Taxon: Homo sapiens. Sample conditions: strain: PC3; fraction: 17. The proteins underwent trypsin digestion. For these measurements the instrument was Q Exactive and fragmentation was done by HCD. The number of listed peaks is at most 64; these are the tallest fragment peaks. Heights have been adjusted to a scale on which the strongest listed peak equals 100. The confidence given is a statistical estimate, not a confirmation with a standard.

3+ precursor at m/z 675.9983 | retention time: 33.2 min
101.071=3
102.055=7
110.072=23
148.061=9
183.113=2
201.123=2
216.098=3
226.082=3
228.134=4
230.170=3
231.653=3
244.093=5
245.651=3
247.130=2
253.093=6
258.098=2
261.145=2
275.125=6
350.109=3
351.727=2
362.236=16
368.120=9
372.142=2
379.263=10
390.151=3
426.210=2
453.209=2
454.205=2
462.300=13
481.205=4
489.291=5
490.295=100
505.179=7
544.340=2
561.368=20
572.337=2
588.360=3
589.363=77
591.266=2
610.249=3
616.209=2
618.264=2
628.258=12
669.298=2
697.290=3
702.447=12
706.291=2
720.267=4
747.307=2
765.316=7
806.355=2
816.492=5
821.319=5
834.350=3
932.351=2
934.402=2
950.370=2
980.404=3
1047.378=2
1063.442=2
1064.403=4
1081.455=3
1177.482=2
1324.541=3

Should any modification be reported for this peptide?
Yes, it carries a TMTpro tag on the N-terminus.

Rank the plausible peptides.
[+304.2071]-GQVINETSQHHDDLE - 99%

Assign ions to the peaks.
101.071 -> imm(Q) | 102.055 -> imm(E) | 110.072 -> imm(H) | 148.061 -> y1 | 216.098 -> internal SQ | 226.082 -> internal NE-18 | 228.134 -> internal QV | 244.093 -> internal NE | 247.130 -> internal HH-28 | 253.093 -> internal HD | 261.145 -> y2 | 275.125 -> internal HH | 362.236 -> b1 | 368.120 -> internal HDD | 390.151 -> internal HHD | 454.205 -> internal TSQH | 462.300 -> a2 | 481.205 -> internal HDDL | 490.295 -> b2 | 505.179 -> internal HHDD | 561.368 -> a3 | 572.337 -> b3-17 | 589.363 -> b3 | 610.249 -> y5-18 | 628.258 -> y5 | 702.447 -> b4 | 747.307 -> y6-18 | 765.316 -> y6 | 816.492 -> b5 | 980.404 -> y8 | 1063.442 -> y9-18 | 1081.455 -> y9 | 1324.541 -> y11

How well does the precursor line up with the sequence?
m/z (calc) = 675.9981; error = +0.3 ppm.

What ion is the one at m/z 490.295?
The ion at m/z 490.295 is b2, corresponding to the first 2 residues (GQ), charge 1+.